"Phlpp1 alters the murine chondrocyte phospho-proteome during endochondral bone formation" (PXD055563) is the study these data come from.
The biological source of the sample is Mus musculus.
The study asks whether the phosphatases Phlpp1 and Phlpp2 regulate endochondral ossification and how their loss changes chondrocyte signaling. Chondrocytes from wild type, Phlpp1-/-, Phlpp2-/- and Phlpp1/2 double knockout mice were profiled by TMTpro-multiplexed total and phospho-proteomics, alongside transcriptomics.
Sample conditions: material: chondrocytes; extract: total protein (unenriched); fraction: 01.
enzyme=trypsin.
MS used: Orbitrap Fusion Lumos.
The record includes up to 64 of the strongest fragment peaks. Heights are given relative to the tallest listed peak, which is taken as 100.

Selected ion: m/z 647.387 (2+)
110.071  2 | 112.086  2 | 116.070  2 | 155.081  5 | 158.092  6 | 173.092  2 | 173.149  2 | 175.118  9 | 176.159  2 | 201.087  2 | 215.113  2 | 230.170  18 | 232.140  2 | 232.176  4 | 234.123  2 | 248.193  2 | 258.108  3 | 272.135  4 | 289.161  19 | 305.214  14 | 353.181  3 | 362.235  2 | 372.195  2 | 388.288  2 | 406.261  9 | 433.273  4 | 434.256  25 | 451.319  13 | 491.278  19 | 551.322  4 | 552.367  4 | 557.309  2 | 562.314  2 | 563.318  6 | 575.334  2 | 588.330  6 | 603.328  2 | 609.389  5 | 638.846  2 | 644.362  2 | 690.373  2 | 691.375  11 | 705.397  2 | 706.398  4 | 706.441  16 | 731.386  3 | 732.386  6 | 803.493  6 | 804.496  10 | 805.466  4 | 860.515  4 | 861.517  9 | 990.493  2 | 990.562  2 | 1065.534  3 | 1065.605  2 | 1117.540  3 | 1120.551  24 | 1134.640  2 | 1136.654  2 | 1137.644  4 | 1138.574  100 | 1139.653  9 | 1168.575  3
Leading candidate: (tmtpro)-EGPPGTK(tmtpro) (prob. 99%)
Chemical formula: C45[13C]14H98N10[15N]4O17
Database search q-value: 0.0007
Taxon: Mus musculus
Measured neutral mass: 1292.759 Da
Peaks accounted for: 451.319 y1 | 552.367 y2 | 609.389 y3 | 706.441 y4 | 803.493 y5 | 860.515 y6 | 434.256 b1 | 491.278 b2 | 588.330 b3 | 406.261 a1 | 353.181 internal-PPGT | 305.214 cleaved tag